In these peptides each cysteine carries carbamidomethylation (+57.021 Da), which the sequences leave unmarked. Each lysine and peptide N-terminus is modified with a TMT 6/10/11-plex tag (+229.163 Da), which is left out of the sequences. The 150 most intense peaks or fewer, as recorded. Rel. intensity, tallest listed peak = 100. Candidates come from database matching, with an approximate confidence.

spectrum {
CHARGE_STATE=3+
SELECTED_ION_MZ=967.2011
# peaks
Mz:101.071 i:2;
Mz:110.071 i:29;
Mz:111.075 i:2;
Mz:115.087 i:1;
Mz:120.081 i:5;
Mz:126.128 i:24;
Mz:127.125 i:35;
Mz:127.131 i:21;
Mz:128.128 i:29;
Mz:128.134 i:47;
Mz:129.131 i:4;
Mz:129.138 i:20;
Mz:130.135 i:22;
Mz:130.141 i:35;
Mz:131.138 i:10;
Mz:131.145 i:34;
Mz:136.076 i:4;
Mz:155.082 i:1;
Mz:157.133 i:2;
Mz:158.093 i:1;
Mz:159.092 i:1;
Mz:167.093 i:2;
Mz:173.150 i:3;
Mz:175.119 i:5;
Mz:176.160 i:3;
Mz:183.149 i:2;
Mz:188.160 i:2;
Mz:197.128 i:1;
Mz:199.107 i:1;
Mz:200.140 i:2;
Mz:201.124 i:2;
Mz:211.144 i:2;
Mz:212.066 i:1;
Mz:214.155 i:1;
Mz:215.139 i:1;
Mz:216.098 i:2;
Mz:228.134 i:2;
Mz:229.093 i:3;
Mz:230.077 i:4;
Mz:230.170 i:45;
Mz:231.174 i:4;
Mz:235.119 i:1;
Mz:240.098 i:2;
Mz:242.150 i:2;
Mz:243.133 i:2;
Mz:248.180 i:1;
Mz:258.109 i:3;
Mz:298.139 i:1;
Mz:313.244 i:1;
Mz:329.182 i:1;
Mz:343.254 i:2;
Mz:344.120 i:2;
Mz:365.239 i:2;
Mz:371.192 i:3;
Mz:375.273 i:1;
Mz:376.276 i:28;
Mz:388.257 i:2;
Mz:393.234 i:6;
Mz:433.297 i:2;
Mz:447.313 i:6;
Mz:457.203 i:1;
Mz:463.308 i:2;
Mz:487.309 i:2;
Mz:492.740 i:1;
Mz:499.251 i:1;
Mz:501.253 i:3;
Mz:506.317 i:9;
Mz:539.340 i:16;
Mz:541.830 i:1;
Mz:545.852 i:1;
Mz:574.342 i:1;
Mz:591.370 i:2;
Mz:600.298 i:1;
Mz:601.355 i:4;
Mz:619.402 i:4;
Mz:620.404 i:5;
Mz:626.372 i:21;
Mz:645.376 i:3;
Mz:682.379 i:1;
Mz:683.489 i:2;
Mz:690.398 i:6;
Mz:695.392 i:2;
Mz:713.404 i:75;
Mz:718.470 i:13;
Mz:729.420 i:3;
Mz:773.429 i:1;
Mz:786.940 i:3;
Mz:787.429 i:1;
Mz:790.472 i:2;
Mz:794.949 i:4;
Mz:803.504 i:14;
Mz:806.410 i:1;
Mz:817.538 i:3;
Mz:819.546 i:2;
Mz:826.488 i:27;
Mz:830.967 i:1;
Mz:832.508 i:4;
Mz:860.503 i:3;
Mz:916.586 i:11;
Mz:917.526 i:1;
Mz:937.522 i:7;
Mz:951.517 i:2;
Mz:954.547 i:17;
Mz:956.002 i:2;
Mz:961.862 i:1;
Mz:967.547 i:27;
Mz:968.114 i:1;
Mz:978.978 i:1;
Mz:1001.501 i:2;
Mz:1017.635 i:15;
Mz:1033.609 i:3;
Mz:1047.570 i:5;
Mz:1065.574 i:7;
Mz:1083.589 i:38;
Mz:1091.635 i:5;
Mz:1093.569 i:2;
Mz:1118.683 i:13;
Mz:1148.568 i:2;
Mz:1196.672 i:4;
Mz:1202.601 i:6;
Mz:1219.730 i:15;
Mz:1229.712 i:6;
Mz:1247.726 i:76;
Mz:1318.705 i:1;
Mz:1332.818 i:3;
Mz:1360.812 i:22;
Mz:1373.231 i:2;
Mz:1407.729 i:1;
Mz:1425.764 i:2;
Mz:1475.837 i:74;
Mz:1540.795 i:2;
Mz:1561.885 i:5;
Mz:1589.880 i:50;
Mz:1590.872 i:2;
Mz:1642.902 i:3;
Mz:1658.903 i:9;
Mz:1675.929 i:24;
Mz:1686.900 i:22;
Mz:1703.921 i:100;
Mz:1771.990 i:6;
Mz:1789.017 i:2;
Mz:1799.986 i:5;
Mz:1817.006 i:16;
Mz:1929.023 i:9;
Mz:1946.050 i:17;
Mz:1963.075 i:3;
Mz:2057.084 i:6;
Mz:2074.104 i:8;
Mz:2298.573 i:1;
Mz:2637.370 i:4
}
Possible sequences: {"SKELTTEIDNNIEQISSYK": "99%"}
Calculated mass: 2898.5795 Da
Matched intensity: 81%
Backbone bonds with an ion: 16 of 18
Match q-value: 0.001
Protein's organism: Homo sapiens
Neutral mass: 2898.581 Da
Annotated peaks: 101.071 = immonium Q, 126.128 = reporter ion, 127.125 = reporter ion, 127.131 = reporter ion, 128.128 = reporter ion, 128.134 = reporter ion, 129.131 = reporter ion, 129.138 = reporter ion, 130.135 = reporter ion, 130.141 = reporter ion, 131.138 = reporter ion, 131.145 = reporter ion, 136.076 = immonium Y, 197.128 = internal LT-H2O, 200.140 = internal NI-CO, 201.124 = internal IS, 214.155 = internal QI-CO, 215.139 = internal LT, 228.134 = internal NI, 229.093 = internal NN, 230.077 = internal DN, 230.170 = whole tag, 231.174 = whole tag M+1, 240.098 = internal EQ-H2O, 242.150 = internal QI, 243.133 = internal EL, 258.109 = internal EQ, 329.182 = internal QIS, 344.120 = internal DNN, 371.192 = internal IEQ, 376.276 = y1, 457.203 = internal IDNN, 487.309 = internal KE, 539.340 = y2, 626.372 = y3, 695.392 = y4-H2O, 713.404 = y4, 729.420 = b9-H2O 2+, 803.504 = b3, 826.488 = y5, 916.586 = b4, 937.522 = y6-NH3, 954.547 = y6, 1017.635 = b5, 1065.574 = y7-H2O, 1083.589 = y7, 1118.683 = b6, 1196.672 = y8, 1219.730 = a7, 1229.712 = b7-H2O, 1247.726 = b7, 1332.818 = a8, 1360.812 = b8, 1407.729 = y10-NH3, 1475.837 = b9, 1561.885 = a10, 1589.880 = b10, 1590.872 = b10 M+1, 1675.929 = a11, 1686.900 = b11-NH3, 1703.921 = b11, 1789.017 = a12, 1799.986 = b12-NH3, 1817.006 = b12, 1929.023 = b13-NH3, 1946.050 = b13, 2057.084 = b14-NH3, 2074.104 = b14

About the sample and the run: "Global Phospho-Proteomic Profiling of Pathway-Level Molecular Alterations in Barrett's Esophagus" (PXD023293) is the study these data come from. The analysed material came from Homo sapiens. Recorded for this sample: material: esophageal biopsy; multiplexed: Barrett's esophagus, paired adjacent normal and non-Barrett's control biopsies. Cleavage enzyme: trypsin. The measurements were made on Q Exactive HF-X. Fragment peaks have been charge-reduced to 1+ wherever their charge could be determined.